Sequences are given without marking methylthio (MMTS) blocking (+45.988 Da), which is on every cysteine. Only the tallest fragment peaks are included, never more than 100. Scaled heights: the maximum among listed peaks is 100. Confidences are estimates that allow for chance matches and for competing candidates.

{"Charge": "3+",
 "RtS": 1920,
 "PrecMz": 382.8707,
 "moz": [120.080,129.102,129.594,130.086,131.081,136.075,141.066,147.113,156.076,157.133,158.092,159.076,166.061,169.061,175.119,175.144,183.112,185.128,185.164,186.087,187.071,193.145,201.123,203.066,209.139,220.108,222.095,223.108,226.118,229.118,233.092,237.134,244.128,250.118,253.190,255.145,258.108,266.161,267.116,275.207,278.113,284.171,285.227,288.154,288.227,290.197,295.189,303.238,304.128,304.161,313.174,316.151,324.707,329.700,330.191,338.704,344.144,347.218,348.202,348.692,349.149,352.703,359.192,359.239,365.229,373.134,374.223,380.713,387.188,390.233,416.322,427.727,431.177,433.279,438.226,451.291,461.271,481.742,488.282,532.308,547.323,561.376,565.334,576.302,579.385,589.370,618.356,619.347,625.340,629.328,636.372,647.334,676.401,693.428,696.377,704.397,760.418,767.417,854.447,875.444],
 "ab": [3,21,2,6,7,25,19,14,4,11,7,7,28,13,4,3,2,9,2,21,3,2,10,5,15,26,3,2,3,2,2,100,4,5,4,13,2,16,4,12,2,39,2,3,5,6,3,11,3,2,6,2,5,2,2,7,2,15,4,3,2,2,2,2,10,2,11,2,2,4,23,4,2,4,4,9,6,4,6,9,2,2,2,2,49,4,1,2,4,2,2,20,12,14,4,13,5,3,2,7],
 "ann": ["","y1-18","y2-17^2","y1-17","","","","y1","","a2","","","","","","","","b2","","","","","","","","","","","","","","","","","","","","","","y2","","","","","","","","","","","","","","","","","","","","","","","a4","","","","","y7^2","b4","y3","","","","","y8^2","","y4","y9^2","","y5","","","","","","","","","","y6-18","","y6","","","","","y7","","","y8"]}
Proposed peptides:
  IASN[Deamidated]LDAADKK (confidence 0.90)
Formula: C48H83N13O19 | Calculated mass: 1145.5928 Da | Mass error: -2.2 ppm | Matched intensity: 17% | Precursor neutral mass: 1145.590 Da | Order not shown by the fragments: I1-A2

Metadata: Species of origin: Marchantia polymorpha. Digested with trypsin. These are HCD spectra acquired on Orbitrap Exploris 480.